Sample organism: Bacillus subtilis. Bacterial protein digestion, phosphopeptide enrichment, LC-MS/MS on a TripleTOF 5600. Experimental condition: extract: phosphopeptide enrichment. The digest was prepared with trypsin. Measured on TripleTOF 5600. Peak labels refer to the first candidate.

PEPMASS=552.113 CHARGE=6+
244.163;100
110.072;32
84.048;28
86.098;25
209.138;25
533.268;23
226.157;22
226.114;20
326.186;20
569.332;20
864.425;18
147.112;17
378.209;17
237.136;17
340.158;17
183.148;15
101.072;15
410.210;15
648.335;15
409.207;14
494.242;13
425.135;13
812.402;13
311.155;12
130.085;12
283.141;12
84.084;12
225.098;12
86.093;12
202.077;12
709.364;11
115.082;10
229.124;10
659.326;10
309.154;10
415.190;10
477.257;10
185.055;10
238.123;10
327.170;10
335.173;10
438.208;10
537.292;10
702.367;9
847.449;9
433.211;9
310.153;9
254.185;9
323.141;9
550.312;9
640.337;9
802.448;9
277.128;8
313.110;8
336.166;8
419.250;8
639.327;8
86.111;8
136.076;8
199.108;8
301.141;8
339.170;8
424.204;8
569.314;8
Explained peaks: 147.112 y1 +K, 244.163 y2 +P, 569.332 y5 +PLD, 225.098 b2 +HS, 864.425 b8, 702.367 b14^2, 130.085 y1-17, 336.166 b3-17, 424.204 b8-17^2, 283.141 int ANP, 340.158 int NPQ, 415.190 int TQAN, 438.208 int HVSN, 86.098 immonium L/I, 101.072 immonium Q, 110.072 immonium H
Peptide: HSKPTQANPQGGISNQEAPIHVSNVM(ox)PLDPK, 60%